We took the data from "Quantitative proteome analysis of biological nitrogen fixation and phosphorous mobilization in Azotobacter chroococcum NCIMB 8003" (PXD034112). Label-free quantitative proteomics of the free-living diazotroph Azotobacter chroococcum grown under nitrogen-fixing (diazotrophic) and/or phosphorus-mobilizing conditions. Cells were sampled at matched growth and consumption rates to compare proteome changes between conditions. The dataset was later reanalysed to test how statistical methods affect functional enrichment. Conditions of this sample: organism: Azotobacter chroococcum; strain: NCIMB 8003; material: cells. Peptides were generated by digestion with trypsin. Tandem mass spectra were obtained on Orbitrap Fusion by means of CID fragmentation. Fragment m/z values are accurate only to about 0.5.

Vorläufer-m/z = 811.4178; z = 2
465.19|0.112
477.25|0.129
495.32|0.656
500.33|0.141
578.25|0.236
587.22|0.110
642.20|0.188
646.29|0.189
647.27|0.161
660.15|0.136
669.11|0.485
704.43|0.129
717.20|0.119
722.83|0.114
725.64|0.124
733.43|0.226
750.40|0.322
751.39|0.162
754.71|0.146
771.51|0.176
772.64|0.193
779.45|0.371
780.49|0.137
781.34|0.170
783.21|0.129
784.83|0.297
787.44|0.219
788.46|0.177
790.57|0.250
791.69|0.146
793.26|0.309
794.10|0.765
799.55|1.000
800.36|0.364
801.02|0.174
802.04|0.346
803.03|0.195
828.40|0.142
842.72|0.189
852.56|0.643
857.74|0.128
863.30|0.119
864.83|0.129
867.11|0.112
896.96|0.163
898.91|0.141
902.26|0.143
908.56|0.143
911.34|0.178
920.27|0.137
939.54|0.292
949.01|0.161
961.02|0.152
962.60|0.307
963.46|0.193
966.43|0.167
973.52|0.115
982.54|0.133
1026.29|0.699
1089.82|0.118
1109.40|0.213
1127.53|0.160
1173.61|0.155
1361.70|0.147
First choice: ATIYFSSPLM[Oxidation]PHNK (confidence 99%)
Calculated monoisotopic mass: 1620.7970 Da
Bonds covered: 9 of 13
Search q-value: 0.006
Order taken from the database: A1-T2, P8-L9, P11-H12, N13-K14
Interpreted peaks: y4-H2O at 477.25, y4 at 495.32, b5-H2O at 578.25, y5 at 642.20, y11++ at 669.11, y12++ at 725.64, precursor-H2O++ at 802.04, y7 at 852.56, y8 at 939.54, b9-H2O at 962.60, b9-H2O 13C at 963.46, y9 at 1026.29, b10 at 1127.53, y10 at 1173.61, b12 at 1361.70